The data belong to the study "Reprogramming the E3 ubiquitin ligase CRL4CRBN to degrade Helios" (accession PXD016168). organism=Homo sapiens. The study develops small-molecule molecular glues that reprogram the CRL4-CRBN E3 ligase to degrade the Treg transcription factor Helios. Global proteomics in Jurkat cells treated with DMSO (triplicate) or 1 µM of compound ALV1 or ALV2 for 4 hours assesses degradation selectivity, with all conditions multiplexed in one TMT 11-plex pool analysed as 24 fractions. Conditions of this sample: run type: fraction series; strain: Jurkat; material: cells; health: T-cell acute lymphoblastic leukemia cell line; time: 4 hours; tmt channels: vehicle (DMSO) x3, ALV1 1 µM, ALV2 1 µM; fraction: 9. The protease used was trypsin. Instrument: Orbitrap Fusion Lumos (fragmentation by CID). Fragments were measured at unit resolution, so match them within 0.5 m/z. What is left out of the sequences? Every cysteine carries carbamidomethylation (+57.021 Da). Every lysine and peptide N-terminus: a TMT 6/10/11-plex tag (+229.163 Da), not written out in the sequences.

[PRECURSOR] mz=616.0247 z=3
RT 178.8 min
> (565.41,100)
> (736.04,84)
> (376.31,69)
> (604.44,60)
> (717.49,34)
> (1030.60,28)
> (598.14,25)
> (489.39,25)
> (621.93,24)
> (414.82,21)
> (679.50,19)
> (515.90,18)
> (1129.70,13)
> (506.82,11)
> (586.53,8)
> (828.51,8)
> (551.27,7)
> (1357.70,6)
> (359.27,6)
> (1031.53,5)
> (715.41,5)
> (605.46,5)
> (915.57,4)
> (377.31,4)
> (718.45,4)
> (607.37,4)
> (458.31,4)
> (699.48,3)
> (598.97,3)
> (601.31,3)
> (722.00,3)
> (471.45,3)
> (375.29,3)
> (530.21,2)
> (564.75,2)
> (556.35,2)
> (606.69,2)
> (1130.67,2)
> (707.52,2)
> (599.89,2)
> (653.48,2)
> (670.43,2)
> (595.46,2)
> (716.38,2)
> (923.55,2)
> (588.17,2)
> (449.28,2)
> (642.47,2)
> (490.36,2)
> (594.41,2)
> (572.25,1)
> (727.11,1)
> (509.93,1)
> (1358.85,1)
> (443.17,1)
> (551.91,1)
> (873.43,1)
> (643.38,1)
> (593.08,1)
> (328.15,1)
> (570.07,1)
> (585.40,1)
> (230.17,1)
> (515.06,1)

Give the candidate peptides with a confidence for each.
LQDELSDVIDIK (0.99)

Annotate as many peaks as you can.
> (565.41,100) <b8++>
> (736.04,84) <b11++>
> (376.31,69) <y1>
> (604.44,60) <y3>
> (717.49,34) <y4>
> (1030.60,28) <b7>
> (598.14,25) <?>
> (489.39,25) <y2>
> (621.93,24) <b9++ or y9-H2O++>
> (414.82,21) <b5++>
> (679.50,19) <b10++ or y10-H2O++>
> (515.90,18) <b7++>
> (1129.70,13) <b8>
> (506.82,11) <b7-H2O++>
> (586.53,8) <b3>
> (828.51,8) <b5>
> (551.27,7) <?>
> (1357.70,6) <b10>
> (359.27,6) <?>
> (1031.53,5) <b7 isotope>
> (715.41,5) <b4>
> (605.46,5) <y3 isotope>
> (915.57,4) <b6>
> (377.31,4) <y1 isotope>
> (718.45,4) <y4 isotope>
> (607.37,4) <?>
> (458.31,4) <b6++>
> (699.48,3) <y4-H2O>
> (598.97,3) <?>
> (601.31,3) <?>
> (722.00,3) <?>
> (471.45,3) <?>
> (375.29,3) <?>
> (530.21,2) <?>
> (564.75,2) <?>
> (556.35,2) <b8-H2O++>
> (606.69,2) <?>
> (1130.67,2) <b8 isotope>
> (707.52,2) <?>
> (599.89,2) <?>
> (653.48,2) <?>
> (670.43,2) <?>
> (595.46,2) <?>
> (716.38,2) <b4 isotope>
> (923.55,2) <?>
> (588.17,2) <?>
> (449.28,2) <?>
> (642.47,2) <?>
> (490.36,2) <y2 isotope>
> (594.41,2) <?>
> (572.25,1) <?>
> (727.11,1) <?>
> (509.93,1) <?>
> (1358.85,1) <b10 isotope>
> (443.17,1) <?>
> (551.91,1) <?>
> (873.43,1) <?>
> (643.38,1) <?>
> (593.08,1) <?>
> (328.15,1) <?>
> (570.07,1) <?>
> (585.40,1) <?>
> (230.17,1) <?>
> (515.06,1) <?>

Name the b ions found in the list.
b3, b4, b5, b6, b7, b8, b10 and b11.

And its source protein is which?
Protein SHQ1 homolog (SHQ1, Q6PI26), residues 161 to 172.

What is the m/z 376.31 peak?
The identity of the m/z 376.31 peak is y1: the last residue (K), charge 1+.